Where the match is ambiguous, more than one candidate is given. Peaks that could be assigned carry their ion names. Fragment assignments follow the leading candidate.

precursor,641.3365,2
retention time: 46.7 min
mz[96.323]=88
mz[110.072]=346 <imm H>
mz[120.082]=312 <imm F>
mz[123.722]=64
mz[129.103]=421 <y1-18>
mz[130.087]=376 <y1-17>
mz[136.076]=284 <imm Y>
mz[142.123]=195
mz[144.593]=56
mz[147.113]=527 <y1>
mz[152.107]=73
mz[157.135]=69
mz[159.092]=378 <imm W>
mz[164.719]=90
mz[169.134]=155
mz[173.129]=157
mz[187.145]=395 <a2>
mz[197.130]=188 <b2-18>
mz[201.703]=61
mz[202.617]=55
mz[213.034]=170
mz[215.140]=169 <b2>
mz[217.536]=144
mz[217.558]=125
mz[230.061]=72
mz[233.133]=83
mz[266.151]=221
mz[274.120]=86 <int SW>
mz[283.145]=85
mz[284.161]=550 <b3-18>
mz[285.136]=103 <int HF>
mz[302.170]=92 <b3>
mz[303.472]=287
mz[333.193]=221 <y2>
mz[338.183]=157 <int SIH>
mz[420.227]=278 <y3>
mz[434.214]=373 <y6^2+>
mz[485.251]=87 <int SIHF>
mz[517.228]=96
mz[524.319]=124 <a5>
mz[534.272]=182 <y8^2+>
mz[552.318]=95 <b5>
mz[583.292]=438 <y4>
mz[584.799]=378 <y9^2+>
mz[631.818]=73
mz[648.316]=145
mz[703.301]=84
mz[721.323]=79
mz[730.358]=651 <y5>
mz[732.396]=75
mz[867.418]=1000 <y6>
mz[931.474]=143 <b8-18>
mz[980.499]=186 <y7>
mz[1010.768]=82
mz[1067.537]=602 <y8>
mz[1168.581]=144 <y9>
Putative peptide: LTSIHFYSWK
Confidence: 99%
Lower-ranked matches: nothing close
Formula: C63H88N14O15
Share of listed intensity explained: 76%
Protein match: Ribonucleoside-diphosphate reductase large subunit (RnrL, P48591)
Protein positions: 731-740
Protein's organism: Drosophila melanogaster
Order taken from the database: none

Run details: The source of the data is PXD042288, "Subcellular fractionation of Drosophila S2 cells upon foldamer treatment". Sample species: Drosophila melanogaster. Sample conditions: material: cultured cells; medium: Schneider's Drosophila medium; time: 48 h. Proteins were subjected to digestion with trypsin. Fragmentation: HCD; instrument: Q Exactive HF.